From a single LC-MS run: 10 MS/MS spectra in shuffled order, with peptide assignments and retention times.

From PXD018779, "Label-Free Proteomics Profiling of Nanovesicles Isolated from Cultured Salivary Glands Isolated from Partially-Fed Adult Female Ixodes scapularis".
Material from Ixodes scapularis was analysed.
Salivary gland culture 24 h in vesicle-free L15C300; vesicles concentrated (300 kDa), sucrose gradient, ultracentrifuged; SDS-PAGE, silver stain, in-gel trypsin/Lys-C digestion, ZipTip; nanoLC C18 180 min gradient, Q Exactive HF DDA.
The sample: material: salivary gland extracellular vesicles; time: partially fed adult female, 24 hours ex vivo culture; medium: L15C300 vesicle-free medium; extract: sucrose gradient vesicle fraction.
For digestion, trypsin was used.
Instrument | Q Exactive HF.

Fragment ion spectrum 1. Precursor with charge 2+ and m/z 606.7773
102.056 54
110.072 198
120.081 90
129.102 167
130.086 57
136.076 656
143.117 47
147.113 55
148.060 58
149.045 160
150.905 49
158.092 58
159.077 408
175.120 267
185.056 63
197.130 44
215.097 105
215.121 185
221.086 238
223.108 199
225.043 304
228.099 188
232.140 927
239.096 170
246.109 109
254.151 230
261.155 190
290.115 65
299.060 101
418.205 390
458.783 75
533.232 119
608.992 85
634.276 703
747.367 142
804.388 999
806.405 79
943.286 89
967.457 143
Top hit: TGSYGLTDADGR
How sure: very strong
Peak assignments: 175.12 is y1; 232.14 is y2; 418.21 is y4; 533.23 is y5; 634.28 is y6; 747.37 is y7; 804.39 is y8; 967.46 is y9; 159.08 is b2; 246.11 is b3; 158.09 is y1-NH3; 228.10 is b3-H2O; 136.08 is immonium Y
Elution time: 42.7 minutes

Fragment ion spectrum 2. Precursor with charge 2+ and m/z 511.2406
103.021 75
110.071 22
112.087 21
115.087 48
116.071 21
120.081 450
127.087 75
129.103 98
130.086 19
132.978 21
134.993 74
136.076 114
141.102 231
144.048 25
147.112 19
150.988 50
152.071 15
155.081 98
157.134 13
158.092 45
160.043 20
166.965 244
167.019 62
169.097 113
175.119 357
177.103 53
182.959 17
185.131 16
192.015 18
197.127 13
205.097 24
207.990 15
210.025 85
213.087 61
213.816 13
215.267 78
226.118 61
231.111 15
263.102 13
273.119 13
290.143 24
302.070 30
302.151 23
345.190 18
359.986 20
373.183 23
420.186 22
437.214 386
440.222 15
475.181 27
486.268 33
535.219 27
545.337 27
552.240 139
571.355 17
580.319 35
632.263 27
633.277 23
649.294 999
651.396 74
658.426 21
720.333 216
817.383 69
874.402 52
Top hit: FGPAPDFDR
How sure: very strong
Peak assignments: 175.12 is y1; 290.14 is y2; 437.21 is y3; 552.24 is y4; 649.29 is y5; 720.33 is y6; 817.38 is y7; 874.40 is y8; 205.10 is b2; 302.15 is b3; 373.18 is b4; 158.09 is y1-NH3; 273.12 is y2-NH3; 420.19 is y3-NH3; 535.22 is y4-NH3; 632.26 is y5-NH3; 177.10 is a2; 345.19 is a4; 127.09 is GP-CO internal; 141.10 is PA-CO internal; 155.08 is GP internal; 169.10 is PA internal; 213.09 is PD internal; 226.12 is GPA internal; 263.10 is DF internal; 475.18 is PDFD internal; 112.09 is immonium R-NH3; 120.08 is immonium F
Elution time: 71.6 minutes

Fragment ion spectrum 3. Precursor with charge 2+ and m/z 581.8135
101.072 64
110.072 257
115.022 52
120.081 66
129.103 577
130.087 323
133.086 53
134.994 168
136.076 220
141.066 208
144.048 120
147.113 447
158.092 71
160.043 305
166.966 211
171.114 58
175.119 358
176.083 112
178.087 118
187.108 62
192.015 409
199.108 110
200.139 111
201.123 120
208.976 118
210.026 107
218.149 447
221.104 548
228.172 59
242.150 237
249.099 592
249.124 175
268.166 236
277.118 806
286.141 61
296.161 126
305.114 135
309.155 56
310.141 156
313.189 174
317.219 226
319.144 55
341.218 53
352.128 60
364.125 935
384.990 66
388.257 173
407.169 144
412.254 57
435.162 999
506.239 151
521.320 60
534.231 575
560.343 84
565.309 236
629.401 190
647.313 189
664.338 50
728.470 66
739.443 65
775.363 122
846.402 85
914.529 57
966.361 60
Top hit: [Gln->pyro-Glu]-QHDAVLQAVAK
How sure: very strong
Peak assignments: 147.11 is y1; 218.15 is y2; 317.22 is y3; 388.26 is y4; 629.40 is y6; 728.47 is y7; 914.53 is y9; 249.10 is b2; 364.13 is b3; 435.16 is b4; 534.23 is b5; 647.31 is b6; 846.40 is b8; 129.10 is y1-H2O; 130.09 is y1-NH3; 200.14 is y2-H2O; 201.12 is y2-NH3; 221.10 is a2; 407.17 is a4; 506.24 is a5; 171.11 is AV internal; 242.15 is LQ internal; 286.14 is DAV internal; 313.19 is LQA internal; 341.22 is VLQ internal; 412.25 is AVLQ internal; 101.07 is immonium Q; 110.07 is immonium H
Elution time: 63.2 minutes

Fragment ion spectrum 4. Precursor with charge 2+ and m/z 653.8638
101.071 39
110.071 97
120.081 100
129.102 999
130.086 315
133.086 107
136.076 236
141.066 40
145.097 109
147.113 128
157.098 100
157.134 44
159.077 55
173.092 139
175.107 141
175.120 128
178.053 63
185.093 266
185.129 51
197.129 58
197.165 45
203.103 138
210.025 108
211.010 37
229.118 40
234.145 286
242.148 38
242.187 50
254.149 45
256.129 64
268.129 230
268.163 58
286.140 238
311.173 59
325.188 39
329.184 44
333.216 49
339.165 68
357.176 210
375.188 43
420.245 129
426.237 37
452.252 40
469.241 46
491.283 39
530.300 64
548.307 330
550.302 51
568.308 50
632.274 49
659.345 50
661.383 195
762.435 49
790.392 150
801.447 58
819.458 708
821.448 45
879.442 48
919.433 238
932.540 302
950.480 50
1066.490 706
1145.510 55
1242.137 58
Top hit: TTTALGTLGASVSK
How sure: very strong
Peak assignments: 147.11 is y1; 234.15 is y2; 333.22 is y3; 420.25 is y4; 491.28 is y5; 548.31 is y6; 661.38 is y7; 762.44 is y8; 819.46 is y9; 932.54 is y10; 203.10 is b2; 375.19 is b4; 129.10 is y1-H2O; 130.09 is y1-NH3; 530.30 is y6-H2O; 801.45 is y9-H2O; 185.09 is b2-H2O; 286.14 is b3-H2O; 357.18 is b4-H2O; 175.11 is a2; 141.07 is GT-H2O internal; 145.10 is TA-CO internal; 157.13 is AL-CO internal; 159.08 is GT internal; 173.09 is TA internal; 185.13 is AL internal; 242.15 is ALG internal; 329.18 is GTLG internal
Elution time: 75.4 minutes

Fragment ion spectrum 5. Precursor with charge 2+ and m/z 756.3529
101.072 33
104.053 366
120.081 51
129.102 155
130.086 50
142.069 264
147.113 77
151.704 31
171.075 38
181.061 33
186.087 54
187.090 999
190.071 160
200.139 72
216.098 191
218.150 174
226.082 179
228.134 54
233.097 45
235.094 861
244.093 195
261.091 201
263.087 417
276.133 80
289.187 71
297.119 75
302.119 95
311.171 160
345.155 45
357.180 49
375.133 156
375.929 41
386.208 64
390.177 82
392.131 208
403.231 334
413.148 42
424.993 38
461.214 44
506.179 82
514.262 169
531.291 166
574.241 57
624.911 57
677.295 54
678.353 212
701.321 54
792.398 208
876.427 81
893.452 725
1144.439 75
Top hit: MMENITNFQNAAK
How sure: very strong
Peak assignments: 147.11 is y1; 218.15 is y2; 289.19 is y3; 403.23 is y4; 531.29 is y5; 678.35 is y6; 792.40 is y7; 893.45 is y8; 263.09 is b2; 392.13 is b3; 506.18 is b4; 129.10 is y1-H2O; 130.09 is y1-NH3; 200.14 is y2-H2O; 386.21 is y4-NH3; 514.26 is y5-NH3; 876.43 is y8-NH3; 235.09 is a2; 186.09 is NA internal; 216.10 is TN internal; 226.08 is EN-H2O internal; 228.13 is NI internal; 233.10 is ME-CO internal; 244.09 is EN internal; 261.09 is ME internal; 276.13 is FQ internal; 357.18 is ENI internal; 375.13 is MEN internal; 390.18 is NFQ internal; 461.21 is FQNA internal; 101.07 is immonium Q; 104.05 is immonium M; 120.08 is immonium F
Elution time: 82.5 minutes

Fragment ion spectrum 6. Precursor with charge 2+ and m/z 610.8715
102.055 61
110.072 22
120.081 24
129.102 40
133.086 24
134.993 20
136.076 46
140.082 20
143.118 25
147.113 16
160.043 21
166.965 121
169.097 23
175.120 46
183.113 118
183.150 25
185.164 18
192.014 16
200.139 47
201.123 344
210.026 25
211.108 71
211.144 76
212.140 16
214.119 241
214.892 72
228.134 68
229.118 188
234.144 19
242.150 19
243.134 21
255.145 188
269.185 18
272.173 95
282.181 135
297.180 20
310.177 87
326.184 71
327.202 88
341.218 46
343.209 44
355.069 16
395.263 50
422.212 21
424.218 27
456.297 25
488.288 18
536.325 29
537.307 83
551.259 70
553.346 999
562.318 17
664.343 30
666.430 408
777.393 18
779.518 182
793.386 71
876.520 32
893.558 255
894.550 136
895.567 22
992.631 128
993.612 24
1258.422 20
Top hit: EVVNLLPLAPR
How sure: very strong
Peak assignments: 175.12 is y1; 272.17 is y2; 343.21 is y3; 456.30 is y4; 553.35 is y5; 666.43 is y6; 779.52 is y7; 893.56 is y8; 992.63 is y9; 229.12 is b2; 255.15 is y2-NH3; 326.18 is y3-NH3; 536.33 is y5-NH3; 211.11 is b2-H2O; 310.18 is b3-H2O; 424.22 is b4-H2O; 537.31 is b5-H2O; 102.06 is a1; 201.12 is a2; 169.10 is AP internal; 183.15 is LP-CO internal; 200.14 is NL-CO internal; 211.14 is LP internal; 214.12 is VN internal; 228.13 is NL internal; 282.18 is PLA internal; 327.20 is VNL internal; 341.22 is NLL internal; 395.26 is LPLA internal
Elution time: 115.2 minutes

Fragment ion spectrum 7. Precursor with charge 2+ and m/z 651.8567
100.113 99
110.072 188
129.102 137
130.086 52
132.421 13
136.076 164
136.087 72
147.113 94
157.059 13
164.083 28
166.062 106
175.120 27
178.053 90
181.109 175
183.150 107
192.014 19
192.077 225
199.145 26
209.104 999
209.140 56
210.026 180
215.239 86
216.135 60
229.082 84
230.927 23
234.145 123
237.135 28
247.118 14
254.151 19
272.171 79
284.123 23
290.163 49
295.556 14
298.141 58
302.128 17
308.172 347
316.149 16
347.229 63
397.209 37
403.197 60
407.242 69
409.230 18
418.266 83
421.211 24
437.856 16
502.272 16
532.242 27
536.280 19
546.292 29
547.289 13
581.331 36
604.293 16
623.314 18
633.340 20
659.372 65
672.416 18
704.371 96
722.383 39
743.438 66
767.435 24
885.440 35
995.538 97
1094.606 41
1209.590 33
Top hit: AHVVESVYAISK
How sure: very strong
Peak assignments: 147.11 is y1; 234.15 is y2; 347.23 is y3; 418.27 is y4; 581.33 is y5; 767.44 is y7; 995.54 is y9; 1094.61 is y10; 209.10 is b2; 308.17 is b3; 407.24 is b4; 536.28 is b5; 623.31 is b6; 722.38 is b7; 885.44 is b8; 129.10 is y1-H2O; 130.09 is y1-NH3; 216.14 is y2-H2O; 290.16 is b3-H2O; 704.37 is b7-H2O; 181.11 is a2; 199.15 is VV internal; 209.14 is HV-CO internal; 237.14 is HV internal; 298.14 is VES-H2O internal; 316.15 is VES internal; 421.21 is SVYA internal; 110.07 is immonium H; 136.08 is immonium Y
Elution time: 60.7 minutes

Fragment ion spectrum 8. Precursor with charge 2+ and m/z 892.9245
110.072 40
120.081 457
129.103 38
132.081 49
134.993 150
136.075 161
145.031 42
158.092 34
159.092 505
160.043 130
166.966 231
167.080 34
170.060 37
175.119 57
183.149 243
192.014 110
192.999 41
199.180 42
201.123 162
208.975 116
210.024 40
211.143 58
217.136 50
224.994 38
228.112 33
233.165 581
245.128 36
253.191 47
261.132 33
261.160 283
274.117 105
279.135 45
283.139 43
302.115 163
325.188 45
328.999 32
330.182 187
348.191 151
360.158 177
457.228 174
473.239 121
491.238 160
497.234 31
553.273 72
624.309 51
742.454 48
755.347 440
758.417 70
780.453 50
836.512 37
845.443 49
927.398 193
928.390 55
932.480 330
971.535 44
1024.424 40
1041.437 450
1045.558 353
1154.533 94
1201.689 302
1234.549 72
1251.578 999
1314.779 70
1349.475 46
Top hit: FISWPLNGDMASFGSR
How sure: very strong
Peak assignments: 175.12 is y1; 553.27 is y5; 624.31 is y6; 755.35 is y7; 927.40 is y9; 1041.44 is y10; 1154.53 is y11; 1251.58 is y12; 261.16 is b2; 348.19 is b3; 158.09 is y1-NH3; 245.13 is y2-NH3; 1024.42 is y10-NH3; 1234.55 is y12-NH3; 330.18 is b3-H2O; 233.17 is a2; 183.15 is PL-CO internal; 201.12 is IS internal; 211.14 is PL internal; 274.12 is SW internal; 325.19 is PLN internal; 497.23 is PLNGD internal; 120.08 is immonium F; 159.09 is immonium W
Elution time: 140.5 minutes

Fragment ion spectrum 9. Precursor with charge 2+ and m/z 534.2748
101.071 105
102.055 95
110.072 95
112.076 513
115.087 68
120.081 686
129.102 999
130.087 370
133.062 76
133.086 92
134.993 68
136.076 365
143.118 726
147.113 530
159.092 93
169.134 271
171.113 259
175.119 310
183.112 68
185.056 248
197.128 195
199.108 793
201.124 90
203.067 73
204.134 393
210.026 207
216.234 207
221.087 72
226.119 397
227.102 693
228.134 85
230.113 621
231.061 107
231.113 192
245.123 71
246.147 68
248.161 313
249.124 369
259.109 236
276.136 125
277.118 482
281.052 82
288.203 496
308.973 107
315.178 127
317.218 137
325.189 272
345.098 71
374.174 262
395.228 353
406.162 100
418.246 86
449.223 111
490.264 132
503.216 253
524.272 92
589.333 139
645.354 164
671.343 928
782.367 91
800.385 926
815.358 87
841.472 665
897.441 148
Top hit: VAPEFEFTK
How sure: very strong
Peak assignments: 147.11 is y1; 248.16 is y2; 395.23 is y3; 524.27 is y4; 671.34 is y5; 800.39 is y6; 897.44 is y7; 449.22 is y7^2+; 171.11 is b2; 129.10 is y1-H2O; 130.09 is y1-NH3; 782.37 is y6-H2O; 143.12 is a2; 374.17 is PEF internal; 406.16 is EFE internal; 503.22 is PEFE internal; 102.06 is immonium E; 120.08 is immonium F
Elution time: 79.1 minutes

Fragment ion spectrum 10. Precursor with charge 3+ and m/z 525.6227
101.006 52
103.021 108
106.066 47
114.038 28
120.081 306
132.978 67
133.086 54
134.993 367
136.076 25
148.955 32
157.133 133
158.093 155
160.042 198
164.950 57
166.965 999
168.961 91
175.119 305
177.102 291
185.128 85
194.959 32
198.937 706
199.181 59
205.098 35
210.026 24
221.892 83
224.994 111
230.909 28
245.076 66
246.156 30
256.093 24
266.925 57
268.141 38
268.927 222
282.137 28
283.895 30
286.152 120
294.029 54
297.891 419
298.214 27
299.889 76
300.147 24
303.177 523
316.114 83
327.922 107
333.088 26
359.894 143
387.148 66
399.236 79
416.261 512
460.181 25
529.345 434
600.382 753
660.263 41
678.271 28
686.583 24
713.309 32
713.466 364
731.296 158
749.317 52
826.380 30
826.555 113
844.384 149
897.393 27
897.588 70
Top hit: GFGTDEAAIIAILGAR
How sure: very strong
Peak assignments: 175.12 is y1; 246.16 is y2; 303.18 is y3; 416.26 is y4; 529.35 is y5; 600.38 is y6; 713.47 is y7; 826.56 is y8; 897.59 is y9; 205.10 is b2; 678.27 is b7; 158.09 is y1-NH3; 286.15 is y3-NH3; 399.24 is y4-NH3; 460.18 is b5-H2O; 660.26 is b7-H2O; 731.30 is b8-H2O; 844.38 is b9-H2O; 177.10 is a2; 157.13 is AI-CO internal; 185.13 is AI internal; 245.08 is DE internal; 298.21 is AII internal; 316.11 is DEA internal; 387.15 is DEAA internal; 120.08 is immonium F
Elution time: 157.1 minutes